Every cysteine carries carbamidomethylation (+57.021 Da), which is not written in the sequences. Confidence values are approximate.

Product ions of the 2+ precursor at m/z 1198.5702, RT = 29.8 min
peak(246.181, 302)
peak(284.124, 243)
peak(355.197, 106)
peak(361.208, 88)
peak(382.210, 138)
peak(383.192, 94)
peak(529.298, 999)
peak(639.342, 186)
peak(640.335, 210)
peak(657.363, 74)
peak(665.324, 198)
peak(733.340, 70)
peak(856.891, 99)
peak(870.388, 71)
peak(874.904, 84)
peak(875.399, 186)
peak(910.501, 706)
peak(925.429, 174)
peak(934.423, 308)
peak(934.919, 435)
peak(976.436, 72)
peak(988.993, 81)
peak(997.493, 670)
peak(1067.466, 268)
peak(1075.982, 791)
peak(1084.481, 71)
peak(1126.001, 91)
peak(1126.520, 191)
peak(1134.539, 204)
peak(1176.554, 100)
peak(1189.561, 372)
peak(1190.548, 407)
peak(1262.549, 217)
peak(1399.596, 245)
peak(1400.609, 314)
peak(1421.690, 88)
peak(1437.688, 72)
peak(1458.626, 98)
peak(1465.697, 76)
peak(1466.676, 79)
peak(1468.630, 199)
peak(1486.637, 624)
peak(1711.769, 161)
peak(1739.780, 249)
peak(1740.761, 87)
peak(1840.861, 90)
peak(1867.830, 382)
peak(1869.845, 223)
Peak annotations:
246.181	y2
284.124	int PAD
361.208	y3
382.210	int PGVQ
383.192	int PADV
529.298	y5
639.342	y6-H2O
640.335	y6-NH3
657.363	y6
870.388	b15²⁺
910.501	y9
925.429	b16-H2O²⁺
934.423	b16²⁺
934.919	b16²⁺ M+1
997.493	y18²⁺
1067.466	b19-NH3²⁺
1075.982	b19²⁺
1189.561	precursor-H2O²⁺
1262.549	b10
1399.596	b11
1400.609	b11 M+1
1421.690	y14
1468.630	b12-H2O
1486.637	b12
1739.780	b15
1867.830	b16
Proposed peptide: TWDWRETGTEHSPGVQPADVK
Estimated probability: 90%
Mods: none
Formula: C105H154N30O35
Monoisotopic mass: 2395.1193 Da
Bond coverage: 9 of 20
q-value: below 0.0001
Precursor neutral mass: 2395.126 Da

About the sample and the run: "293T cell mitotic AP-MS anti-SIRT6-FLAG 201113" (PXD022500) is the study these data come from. The biological source of the sample is Homo sapiens. Sample details: strain: HEK293T; material: cells; treatment: paclitaxel (mitotic arrest); time: mitosis; medium: DMEM with 10% fetal bovine serum; extract: anti-FLAG immunoprecipitation, in-gel digest. Proteins were proteolysed with trypsin. Spectra were acquired by HCD fragmentation; the instrument was Q Exactive HF.